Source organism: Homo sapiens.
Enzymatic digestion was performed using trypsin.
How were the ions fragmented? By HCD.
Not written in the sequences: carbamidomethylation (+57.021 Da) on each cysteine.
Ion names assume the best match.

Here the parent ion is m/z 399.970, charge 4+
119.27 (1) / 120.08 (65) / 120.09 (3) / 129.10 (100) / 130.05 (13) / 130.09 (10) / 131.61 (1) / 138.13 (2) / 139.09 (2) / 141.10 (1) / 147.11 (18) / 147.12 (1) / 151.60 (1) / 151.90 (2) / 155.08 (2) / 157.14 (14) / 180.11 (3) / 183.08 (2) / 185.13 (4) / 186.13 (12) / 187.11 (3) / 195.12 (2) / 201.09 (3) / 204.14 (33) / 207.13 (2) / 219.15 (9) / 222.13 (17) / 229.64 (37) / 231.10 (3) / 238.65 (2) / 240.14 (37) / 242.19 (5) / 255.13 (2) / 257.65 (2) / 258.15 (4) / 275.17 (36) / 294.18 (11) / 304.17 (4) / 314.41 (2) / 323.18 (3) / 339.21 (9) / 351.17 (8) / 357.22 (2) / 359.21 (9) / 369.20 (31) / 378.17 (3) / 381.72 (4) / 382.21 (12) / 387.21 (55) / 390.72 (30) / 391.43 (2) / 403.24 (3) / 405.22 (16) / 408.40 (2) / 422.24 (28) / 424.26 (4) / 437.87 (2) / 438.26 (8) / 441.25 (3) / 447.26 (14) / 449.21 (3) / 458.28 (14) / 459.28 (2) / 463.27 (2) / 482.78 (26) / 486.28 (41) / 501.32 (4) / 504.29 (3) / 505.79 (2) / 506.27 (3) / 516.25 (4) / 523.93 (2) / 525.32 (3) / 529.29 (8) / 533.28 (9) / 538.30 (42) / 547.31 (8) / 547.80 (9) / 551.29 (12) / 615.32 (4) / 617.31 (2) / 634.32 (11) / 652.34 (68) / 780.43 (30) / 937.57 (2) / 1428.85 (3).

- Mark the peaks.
  147.11 → y1
204.14 → y2
275.17 → y3
422.24 → y4
551.29 → y5
652.34 → y6
780.43 → y7
390.72 → y7++
447.26 → y8++
482.78 → y9++
547.31 → y10++
258.15 → b2
405.22 → b3
504.29 → b4
129.10 → y1-H2O
130.09 → y1-NH3
186.13 → y2-H2O
187.11 → y2-NH3
533.28 → y5-H2O
634.32 → y6-H2O
381.72 → y7-H2O++
382.21 → y7-NH3++
438.26 → y8-H2O++
538.30 → y10-H2O++
240.14 → b2-H2O
387.21 → b3-H2O
486.28 → b4-H2O
615.32 → b5-H2O
157.14 → internal AL-CO
183.08 → internal EA-H2O
185.13 → internal AL
201.09 → internal EA
231.10 → internal TE
242.19 → internal LK
378.17 → internal TEF
449.21 → internal TEFA
506.27 → internal KTEF
120.08 → imm(F)

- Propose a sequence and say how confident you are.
  #1 EKFVEALKTEFAGK [90%]

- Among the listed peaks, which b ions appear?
  b2, b3 and b4.

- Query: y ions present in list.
  y1, y2, y3, y4, y5, y6, y7, y8, y9 and y10.

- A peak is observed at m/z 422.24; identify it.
  At m/z 422.24: y4, corresponding to the last 4 residues (FAGK), charge 1+.